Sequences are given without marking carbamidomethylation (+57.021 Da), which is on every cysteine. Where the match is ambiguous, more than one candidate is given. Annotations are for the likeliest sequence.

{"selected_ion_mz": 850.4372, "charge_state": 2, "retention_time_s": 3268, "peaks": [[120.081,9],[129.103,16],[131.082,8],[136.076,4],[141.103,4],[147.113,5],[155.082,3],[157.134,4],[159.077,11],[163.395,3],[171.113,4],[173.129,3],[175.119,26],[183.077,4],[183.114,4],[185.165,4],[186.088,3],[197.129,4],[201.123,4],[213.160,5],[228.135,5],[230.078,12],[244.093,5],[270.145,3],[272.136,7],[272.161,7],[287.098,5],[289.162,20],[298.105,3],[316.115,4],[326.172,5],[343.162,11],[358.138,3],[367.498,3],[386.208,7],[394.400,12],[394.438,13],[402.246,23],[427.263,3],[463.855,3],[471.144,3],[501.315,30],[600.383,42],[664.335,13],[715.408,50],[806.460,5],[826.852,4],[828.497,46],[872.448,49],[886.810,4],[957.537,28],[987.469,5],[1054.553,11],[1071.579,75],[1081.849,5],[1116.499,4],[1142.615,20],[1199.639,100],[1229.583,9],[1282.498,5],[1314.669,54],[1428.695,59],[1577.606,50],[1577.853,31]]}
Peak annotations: y(1) (175.119), y(2) (289.162), y(3) (402.246), y(4) (501.315), y(5) (600.383), y(6) (715.408), y(7) (828.497), y(8) (957.537), y(9) (1071.579), y(10) (1142.615), y(11) (1199.639), y(12) (1314.669), b(2) (159.077), b(3) (272.161), b(4) (386.208), y(2)-NH3 (272.136), y(9)-NH3 (1054.553), a(2) (131.082), internal-VI-CO (185.165), internal-AN (186.088), internal-VI (213.160), internal-IN (228.135), internal-ND (230.078), internal-NE (244.093), internal-NDG (287.098), internal-IND (343.162), internal-NDGA (358.138)
Sequence: SAINDGANEIDVVINR [very strong]
Modified residues: none; Elemental formula: C70H118N22O27; Precursor mass error: +3.6 ppm; Intensity explained: 63%; Cleavages seen: 14 of 15; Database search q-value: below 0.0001; Protein match: deoxyribose-phosphate aldolase (A0A3Q0KNP1); Protein's organism: Schistosoma mansoni; Observed mass: 1698.860 Da; Order not shown by the fragments: S1-A2

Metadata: The sample was taken from Schistosoma mansoni. Conditions of this sample: material: esophageal fragment; time: adult, 45 days after mouse infection. Proteins were subjected to digestion with trypsin.